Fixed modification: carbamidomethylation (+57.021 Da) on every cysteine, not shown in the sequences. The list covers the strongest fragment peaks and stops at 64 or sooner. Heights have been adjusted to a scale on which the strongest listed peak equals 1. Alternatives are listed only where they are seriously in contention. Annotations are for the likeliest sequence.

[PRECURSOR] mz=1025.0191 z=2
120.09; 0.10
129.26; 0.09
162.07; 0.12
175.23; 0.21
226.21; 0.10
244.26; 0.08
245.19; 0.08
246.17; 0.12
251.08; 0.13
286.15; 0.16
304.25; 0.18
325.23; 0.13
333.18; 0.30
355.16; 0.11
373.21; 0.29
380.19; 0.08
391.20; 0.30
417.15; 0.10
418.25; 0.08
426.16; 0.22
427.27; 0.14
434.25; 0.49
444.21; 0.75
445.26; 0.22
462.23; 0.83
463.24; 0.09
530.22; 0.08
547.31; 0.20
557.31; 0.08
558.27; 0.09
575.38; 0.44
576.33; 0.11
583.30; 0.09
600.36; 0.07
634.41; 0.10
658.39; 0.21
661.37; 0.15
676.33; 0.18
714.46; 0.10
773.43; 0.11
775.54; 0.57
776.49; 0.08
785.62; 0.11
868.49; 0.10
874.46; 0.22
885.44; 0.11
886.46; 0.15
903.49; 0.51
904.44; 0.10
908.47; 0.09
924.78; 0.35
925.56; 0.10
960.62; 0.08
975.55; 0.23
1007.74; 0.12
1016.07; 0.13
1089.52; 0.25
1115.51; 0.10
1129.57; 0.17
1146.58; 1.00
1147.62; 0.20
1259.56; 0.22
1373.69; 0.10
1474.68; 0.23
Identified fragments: y1+ +R (175.23), y2+ +A (246.17), y3+ +S (333.18), y4+ +T (434.25), y5+ +L (547.31), y6+ +N (661.37), y7+ +N (775.54), y8+ +V (874.46), y9+ +T (975.55), y10+ +N (1089.52), y11+ +G (1146.58), y12+ +L (1259.56), y13+ +N (1373.69), y14+ +T (1474.68), b2+ +(ac)-FN (304.25), b3+ +S (391.20), b4+ +A (462.23), b5+ +I (575.38), b6+ +T (676.33), b8+ +NL (903.49), b9+ +G (960.62), y4-NH3+ (417.15), y5-NH3+ (530.22), y11-NH3+ (1129.57), y15-H2O++ (785.62), b2-H2O+ (286.15), b3-H2O+ (373.21), b4-H2O+ (444.21), b5-H2O+ (557.31), b5-NH3+ (558.27), b6-H2O+ (658.39), b7-NH3+ (773.43), b8-H2O+ (885.44), b8-NH3+ (886.46), a1+ (162.07), precursor-H2O++ (1016.07), F immonium (120.09), b4+ isotope (463.24), b5+ isotope (576.33), y7+ isotope (776.49), b8+ isotope (904.44), y11+ isotope (1147.62)
Matches:
  (ac)-FNSAITNLGNTVNNLTSAR 70%
Neutral mass: 2048.024 Da

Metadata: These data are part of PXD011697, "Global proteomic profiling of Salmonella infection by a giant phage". Experimental condition: organism: Salmonella enterica serovar Typhimurium; material: cells; medium: M9CA medium with glucose. Digestion protease: trypsin. Instrument for these spectra: Orbitrap Fusion Lumos. Expect fragment mass errors of up to 0.5 m/z.